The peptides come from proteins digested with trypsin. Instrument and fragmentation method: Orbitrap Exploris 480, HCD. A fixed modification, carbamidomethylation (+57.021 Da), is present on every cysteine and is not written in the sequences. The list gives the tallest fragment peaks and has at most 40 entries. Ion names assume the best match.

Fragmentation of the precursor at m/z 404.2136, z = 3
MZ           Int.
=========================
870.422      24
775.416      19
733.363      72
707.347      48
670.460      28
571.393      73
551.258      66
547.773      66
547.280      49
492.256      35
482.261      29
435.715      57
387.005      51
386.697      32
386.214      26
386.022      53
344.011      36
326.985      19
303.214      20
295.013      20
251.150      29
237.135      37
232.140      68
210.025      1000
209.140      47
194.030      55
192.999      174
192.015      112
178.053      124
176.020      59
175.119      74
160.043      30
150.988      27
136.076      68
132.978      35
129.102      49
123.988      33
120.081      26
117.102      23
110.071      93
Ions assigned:
H immonium 110.071
y1+ 175.119
y2+ 303.214
y6++ 435.715
y7++ 492.256
y4+ 547.280
y8-NH3++ 547.773
y5+ 733.363
y6+ 870.422
Matches:
#1 VQLHWDEKR: confident, 99%
Formula: C54H83N17O15 | Monoisotopic mass: 1209.6255 Da | Precursor error: -5.3 ppm | Share of listed intensity explained: 16% | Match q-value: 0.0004 | Order taken from the database: V1-Q2, D6-E7